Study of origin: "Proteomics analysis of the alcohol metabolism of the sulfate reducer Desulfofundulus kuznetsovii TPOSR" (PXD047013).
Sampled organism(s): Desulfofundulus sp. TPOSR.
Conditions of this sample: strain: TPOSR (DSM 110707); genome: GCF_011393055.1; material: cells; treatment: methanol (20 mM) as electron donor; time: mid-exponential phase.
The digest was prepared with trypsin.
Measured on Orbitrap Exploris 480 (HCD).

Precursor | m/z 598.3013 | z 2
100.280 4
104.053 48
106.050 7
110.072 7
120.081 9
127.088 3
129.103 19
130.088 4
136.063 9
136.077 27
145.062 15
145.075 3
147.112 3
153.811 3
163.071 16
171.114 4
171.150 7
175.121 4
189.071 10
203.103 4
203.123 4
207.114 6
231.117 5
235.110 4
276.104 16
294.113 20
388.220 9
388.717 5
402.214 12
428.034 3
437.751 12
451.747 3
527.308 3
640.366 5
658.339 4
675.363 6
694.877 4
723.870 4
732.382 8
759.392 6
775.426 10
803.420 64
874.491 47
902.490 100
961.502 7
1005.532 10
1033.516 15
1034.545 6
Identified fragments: y1 at 106.050, y2 at 163.071, y3 at 294.113, y11 at 961.502, b2 at 235.110, b7 at 675.363, b8 at 732.382, b9 at 803.420, b9++ at 402.214, b10 at 902.490, b10++ at 451.747, b11 at 1033.516, y2-H2O at 145.062, y3-H2O at 276.104, b7-NH3 at 658.339, a2 at 207.114, a9 at 775.426, a10 at 874.491, a11 at 1005.532, internal GL at 171.114, internal MG at 189.071, internal VM-CO at 203.123, internal VM at 231.117, imm(M) at 104.053, imm(Y) at 136.077
Interpretation: YAGRGGLGAVMGS - 99%
Modifications: none; Calculated mass: 1194.5815 Da; Share of listed intensity explained: 77%; Cleavages seen: 7 of 12; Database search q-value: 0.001; Residues the ladder does not order: Y1-A2, G3-L7